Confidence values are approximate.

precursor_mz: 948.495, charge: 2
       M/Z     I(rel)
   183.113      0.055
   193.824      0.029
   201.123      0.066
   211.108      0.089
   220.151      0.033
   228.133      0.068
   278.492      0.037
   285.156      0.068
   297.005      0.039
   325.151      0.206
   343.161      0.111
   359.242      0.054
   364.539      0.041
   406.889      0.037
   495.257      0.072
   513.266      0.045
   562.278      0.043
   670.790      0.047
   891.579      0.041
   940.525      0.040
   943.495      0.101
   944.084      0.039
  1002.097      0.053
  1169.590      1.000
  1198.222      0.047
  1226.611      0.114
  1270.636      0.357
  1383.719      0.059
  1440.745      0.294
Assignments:
m/z 359.242: y3
m/z 943.495: y8
m/z 1169.590: y10
m/z 1270.636: y11
m/z 1383.719: y12
m/z 1440.745: y13
m/z 343.161: b3
m/z 513.266: b5
m/z 211.108: b2-18
m/z 325.151: b3-18
m/z 495.257: b5-18
m/z 201.123: a2
m/z 228.133: int NL
m/z 285.156: int NLG
Proposed peptides:
1. EVNLGLTPEQAQQEALR	high
Elemental formula: C80H134N24O29
Theoretical neutral mass: 1894.9749 Da
Matched intensity: 79%
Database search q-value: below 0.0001

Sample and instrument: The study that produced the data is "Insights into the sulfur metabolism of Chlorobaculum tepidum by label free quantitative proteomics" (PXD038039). Taxonomy: Chlorobaculum tepidum TLS. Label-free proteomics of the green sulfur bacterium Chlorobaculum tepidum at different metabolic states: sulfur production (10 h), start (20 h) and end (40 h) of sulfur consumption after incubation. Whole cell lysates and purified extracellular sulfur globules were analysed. The sample: material: whole cell lysate; time: 40 hours post incubation. Peptides were produced with trypsin as the protease. Fragmentation mode: HCD.